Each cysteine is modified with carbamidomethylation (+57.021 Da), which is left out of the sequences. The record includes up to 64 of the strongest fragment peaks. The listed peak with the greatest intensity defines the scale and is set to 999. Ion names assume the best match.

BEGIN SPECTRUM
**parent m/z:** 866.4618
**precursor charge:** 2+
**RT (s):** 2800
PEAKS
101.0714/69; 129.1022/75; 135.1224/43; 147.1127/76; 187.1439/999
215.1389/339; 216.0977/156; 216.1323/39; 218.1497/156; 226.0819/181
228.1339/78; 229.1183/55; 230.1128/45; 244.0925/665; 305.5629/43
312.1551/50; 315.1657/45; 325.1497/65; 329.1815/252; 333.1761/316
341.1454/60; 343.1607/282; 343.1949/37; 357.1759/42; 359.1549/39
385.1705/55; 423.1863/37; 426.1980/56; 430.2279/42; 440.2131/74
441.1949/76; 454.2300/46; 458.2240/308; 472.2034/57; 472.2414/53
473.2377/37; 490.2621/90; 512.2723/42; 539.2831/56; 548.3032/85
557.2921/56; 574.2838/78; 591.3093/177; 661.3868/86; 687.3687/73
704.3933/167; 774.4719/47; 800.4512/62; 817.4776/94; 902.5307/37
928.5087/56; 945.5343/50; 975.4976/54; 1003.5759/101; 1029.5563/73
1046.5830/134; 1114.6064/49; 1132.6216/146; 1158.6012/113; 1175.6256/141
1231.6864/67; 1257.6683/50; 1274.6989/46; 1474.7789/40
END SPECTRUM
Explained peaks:
y1 +K: 147.1127
y2 +A: 218.1497
y3 +D: 333.1761
y4 +R[Deamidated]: 490.2621
y5 +T: 591.3093
y6 +L: 704.3933
y7 +I: 817.4776
y8 +Q: 945.5343
y9 +T: 1046.5830
y10 +E: 1175.6256
y11 +V: 1274.6989
b2 +TI: 215.1389
b3 +N: 329.1815
b4 +E: 458.2240
b5 +V: 557.2921
y1-H2O: 129.1022
y3-H2O: 315.1657
y4-NH3: 473.2377
y5-NH3: 574.2838
y6-NH3: 687.3687
y7-NH3: 800.4512
y8-NH3: 928.5087
y9-NH3: 1029.5563
y10-NH3: 1158.6012
y11-NH3: 1257.6683
b3-NH3: 312.1551
b4-H2O: 440.2131
b4-NH3: 441.1949
b5-H2O: 539.2831
a2: 187.1439
a4: 430.2279
int. NE-CO: 216.0977
int. NE-H2O: 226.0819
int. IN: 228.1339
int. EV: 229.1183
int. TQ: 230.1128
int. NE: 244.0925
int. NEV-H2O: 325.1497
int. ETQ-H2O: 341.1454
int. NEV: 343.1607
int. TQI: 343.1949
int. INE: 357.1759
int. ETQ: 359.1549
int. NEVE: 472.2034
int. ETQI: 472.2414
imm Q: 101.0714
Candidate sequences: {"TINEVETQILTR[Deamidated]DAK": "strong"}
Modifications: citrullination on R12 | Error: +2.3 ppm | Matched intensity: 85% | Cleavages seen: 13 of 14 | From protein: Alpha-actinin-2 (Actn2, Q9JI91) | Protein's organism: Mus musculus | Observed mass: 1730.909 Da | Order not fixed by the main ion series: T1-I2

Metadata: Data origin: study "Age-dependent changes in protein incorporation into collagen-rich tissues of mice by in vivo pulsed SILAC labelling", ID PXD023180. Sampled organism(s): Mus musculus. Male mice were fed a heavy-lysine SILAC diet for 3-week pulses at different ages (weaning to 7 weeks, with or without a 3-week light chase; 12–15 weeks; 42–45 weeks). The study measured new protein incorporation into cartilage, bone, skin and plasma to follow proteome turnover during skeletal growth and ageing. For digestion, trypsin was used. The fragments were produced by HCD.